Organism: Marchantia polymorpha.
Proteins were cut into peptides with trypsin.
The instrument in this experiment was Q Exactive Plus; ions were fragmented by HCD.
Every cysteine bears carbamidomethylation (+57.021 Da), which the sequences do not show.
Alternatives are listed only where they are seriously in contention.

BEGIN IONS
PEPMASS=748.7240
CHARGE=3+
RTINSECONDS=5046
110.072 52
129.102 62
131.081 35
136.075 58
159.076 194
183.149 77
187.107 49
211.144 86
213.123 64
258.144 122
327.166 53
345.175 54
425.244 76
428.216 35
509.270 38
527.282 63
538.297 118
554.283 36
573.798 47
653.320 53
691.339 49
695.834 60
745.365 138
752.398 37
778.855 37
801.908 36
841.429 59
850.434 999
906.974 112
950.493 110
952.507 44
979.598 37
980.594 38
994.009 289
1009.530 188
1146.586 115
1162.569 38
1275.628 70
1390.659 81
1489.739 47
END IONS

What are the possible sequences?
TGVSSLPIVDEHGSLVDIYSR, firm, 99%

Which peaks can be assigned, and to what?
850.434: y15^2, 994.009: y18^2, 159.076: b2, 1009.530: y9, 745.365: y13^2, 258.144: b3, 538.297: y4, 1146.586: y10, 906.974: y16^2, 950.493: y17^2, 211.144: int(LP), 1390.659: y12, 183.149: int(LP-CO), 1275.628: y11, 527.282: b6-H2O, 695.834: y12^2, 841.429: y15-H2O^2, 136.075: Y immonium, 345.175: b4, 327.166: y5^2, 653.320: y5, 110.072: H immonium, 691.339: int(PIVDEH), 187.107: int(VS), 1489.739: y13, 573.798: y10^2, 952.507: y8, 752.398: y6, 801.908: y14^2, 554.283: int(PIVDE), 131.081: a2

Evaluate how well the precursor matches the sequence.
The calculated m/z equals 748.7217; accordingly, the error equals +3.0 ppm.

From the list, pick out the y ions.
y4, y5, y6, y8, y9, y10, y11, y12, y13, y14, y15, y16, y17 and y18.